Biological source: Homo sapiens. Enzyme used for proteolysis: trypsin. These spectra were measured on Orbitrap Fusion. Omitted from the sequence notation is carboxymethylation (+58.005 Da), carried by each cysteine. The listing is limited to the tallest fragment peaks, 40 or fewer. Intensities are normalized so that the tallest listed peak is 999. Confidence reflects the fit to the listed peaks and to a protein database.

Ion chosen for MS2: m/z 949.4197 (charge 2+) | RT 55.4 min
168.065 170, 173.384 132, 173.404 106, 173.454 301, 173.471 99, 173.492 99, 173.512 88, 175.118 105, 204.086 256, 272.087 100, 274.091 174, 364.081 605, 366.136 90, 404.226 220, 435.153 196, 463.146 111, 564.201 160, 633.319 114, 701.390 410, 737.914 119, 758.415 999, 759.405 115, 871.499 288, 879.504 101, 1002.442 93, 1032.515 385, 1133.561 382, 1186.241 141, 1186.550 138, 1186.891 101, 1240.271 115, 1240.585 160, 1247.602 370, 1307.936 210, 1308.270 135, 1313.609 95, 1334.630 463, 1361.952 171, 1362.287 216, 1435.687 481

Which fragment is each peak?
175.118 = y1, 404.226 = y3, 701.390 = y6, 758.415 = y7, 871.499 = y8, 1032.515 = y9, 1133.561 = y10, 1247.602 = y11, 1334.630 = y12, 1435.687 = y13, 364.081 = b3, 463.146 = b4, 564.201 = b5, 435.153 = a4

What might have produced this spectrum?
{"SCDVTSNTCLGPSIQTR": 0.99}

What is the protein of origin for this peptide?
Thrombospondin-2 (THBS2, P35442), residues 407 to 423.

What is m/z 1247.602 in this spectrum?
m/z 1247.602 is labelled y11, which refers to the last 11 residues (NTCLGPSIQTR), charge 1+.

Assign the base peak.
m/z 758.415 corresponds to y7, i.e. the last 7 residues (GPSIQTR), charge 1+.